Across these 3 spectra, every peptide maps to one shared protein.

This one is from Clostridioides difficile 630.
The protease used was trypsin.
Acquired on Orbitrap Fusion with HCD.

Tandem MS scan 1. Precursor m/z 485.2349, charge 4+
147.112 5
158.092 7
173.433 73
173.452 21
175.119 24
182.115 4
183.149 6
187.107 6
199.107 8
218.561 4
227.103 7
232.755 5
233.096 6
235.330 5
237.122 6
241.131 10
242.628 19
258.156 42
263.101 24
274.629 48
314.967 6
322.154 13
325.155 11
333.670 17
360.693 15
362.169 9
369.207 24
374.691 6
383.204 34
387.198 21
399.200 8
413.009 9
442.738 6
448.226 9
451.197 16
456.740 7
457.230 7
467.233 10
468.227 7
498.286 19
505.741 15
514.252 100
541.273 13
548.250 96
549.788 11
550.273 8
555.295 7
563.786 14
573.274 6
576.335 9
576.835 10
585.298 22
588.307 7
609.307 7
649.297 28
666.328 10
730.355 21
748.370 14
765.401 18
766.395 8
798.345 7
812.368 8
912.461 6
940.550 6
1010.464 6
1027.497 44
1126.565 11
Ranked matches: {"KTHNQGVFDVYTPEM[+15.9949]R": 0.99}
Matched peaks: 158.092 (y1-NH3) | 175.119 (y1) | 199.107 (internal TP) | 227.103 (internal PE) | 241.131 (b4²⁺) | 242.628 (y4-CH4SO²⁺) | 258.156 (y2-CH4SO) | 263.101 (internal FD) | 274.629 (y4²⁺) | 322.154 (y2) | 325.155 (y5²⁺) | 333.670 (b6²⁺) | 362.169 (internal VFD) | 374.691 (b7-NH3²⁺) | 383.204 (b7²⁺) | 387.198 (y3-CH4SO) | 399.200 (internal NQGV) | 448.226 (b8-NH3²⁺) | 451.197 (y3) | 456.740 (b8²⁺) | 505.741 (b9-NH3²⁺) | 514.252 (b9²⁺) | 548.250 (y4) | 563.786 (b10²⁺) | 585.298 (y5-CH4SO) | 609.307 (b5) | 649.297 (y5) | 666.328 (b6) | 748.370 (b7-NH3) | 765.401 (b7) | 812.368 (y6) | 912.461 (b8) | 1010.464 (b9-NH3) | 1027.497 (b9) | 1126.565 (b10)

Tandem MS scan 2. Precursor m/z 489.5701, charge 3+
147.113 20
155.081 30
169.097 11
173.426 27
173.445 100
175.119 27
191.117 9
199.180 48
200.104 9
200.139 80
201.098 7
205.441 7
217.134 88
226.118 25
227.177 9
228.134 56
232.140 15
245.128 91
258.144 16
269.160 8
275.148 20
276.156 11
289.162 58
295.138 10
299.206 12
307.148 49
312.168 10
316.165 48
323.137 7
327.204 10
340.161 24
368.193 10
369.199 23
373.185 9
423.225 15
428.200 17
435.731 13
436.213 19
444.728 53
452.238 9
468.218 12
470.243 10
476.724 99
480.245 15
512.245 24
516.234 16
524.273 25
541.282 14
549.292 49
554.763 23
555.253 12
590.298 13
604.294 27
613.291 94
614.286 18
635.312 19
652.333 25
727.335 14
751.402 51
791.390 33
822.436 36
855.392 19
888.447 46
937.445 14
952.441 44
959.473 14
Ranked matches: {"AGAPFAPGANPM[+15.9949]HGR": 0.99}
Matched peaks: 175.119 (y1) | 200.104 (b3) | 226.118 (internal GAP) | 232.140 (y2) | 275.148 (y5-CH4SO²⁺) | 307.148 (y5²⁺) | 316.165 (internal APF) | 340.161 (internal PGAN) | 369.199 (y3) | 373.185 (internal GAPF) | 428.200 (y8²⁺) | 444.728 (y9-CH4SO²⁺) | 452.238 (y4-CH4SO) | 468.218 (y9-NH3²⁺) | 470.243 (internal PFAPG) | 476.724 (y9²⁺) | 480.245 (y10-CH4SO²⁺) | 512.245 (y10²⁺) | 516.234 (y4) | 549.292 (y5-CH4SO) | 613.291 (y5) | 727.335 (y6) | 791.390 (y8-CH4SO) | 855.392 (y8) | 888.447 (y9-CH4SO) | 952.441 (y9)

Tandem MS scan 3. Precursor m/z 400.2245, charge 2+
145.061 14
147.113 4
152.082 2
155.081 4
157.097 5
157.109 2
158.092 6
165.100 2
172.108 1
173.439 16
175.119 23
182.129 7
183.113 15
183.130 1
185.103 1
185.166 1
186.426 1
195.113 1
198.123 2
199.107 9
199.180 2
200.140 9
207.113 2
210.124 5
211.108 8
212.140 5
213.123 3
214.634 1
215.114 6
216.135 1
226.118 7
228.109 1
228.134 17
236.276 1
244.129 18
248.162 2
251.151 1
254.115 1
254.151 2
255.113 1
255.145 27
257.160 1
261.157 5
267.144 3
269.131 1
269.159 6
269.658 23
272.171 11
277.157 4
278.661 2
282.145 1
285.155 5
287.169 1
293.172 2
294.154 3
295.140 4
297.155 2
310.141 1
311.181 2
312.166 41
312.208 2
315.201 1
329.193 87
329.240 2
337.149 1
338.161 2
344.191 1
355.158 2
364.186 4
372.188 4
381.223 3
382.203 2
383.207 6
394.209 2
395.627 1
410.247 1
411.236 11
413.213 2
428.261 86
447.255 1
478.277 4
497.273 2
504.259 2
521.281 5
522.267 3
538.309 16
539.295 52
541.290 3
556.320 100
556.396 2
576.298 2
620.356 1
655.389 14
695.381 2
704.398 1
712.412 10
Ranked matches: {"SGVQVGPR": 0.99}
Matched peaks: 145.061 (b2) | 155.081 (internal GP) | 157.097 (internal GV) | 157.109 (y1-H2O) | 158.092 (y1-NH3) | 175.119 (y1) | 200.140 (internal VQ-CO) | 214.634 (y4²⁺) | 216.135 (a3) | 226.118 (b3-H2O) | 228.134 (internal VQ) | 244.129 (b3) | 254.151 (internal VGP) | 255.145 (y2-NH3) | 272.171 (y2) | 278.661 (y5²⁺) | 285.155 (internal GVQ) | 311.181 (y3-H2O) | 312.166 (y3-NH3) | 329.193 (y3) | 344.191 (a4) | 355.158 (b4-NH3) | 372.188 (b4) | 411.236 (y4-NH3) | 428.261 (y4) | 539.295 (y5-NH3) | 556.320 (y5) | 655.389 (y6) | 695.381 (y7-NH3) | 712.412 (y7)

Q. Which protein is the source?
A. Formate acetyltransferase (plfB, Q189V5).

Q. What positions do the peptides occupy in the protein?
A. KTHNQGVFDVYTPEMR (135-150), SGVQVGPR (442-449), AGAPFAPGANPMHGR (613-627).

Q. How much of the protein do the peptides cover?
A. The coverage comes to 39 of 743 residues, or 5%.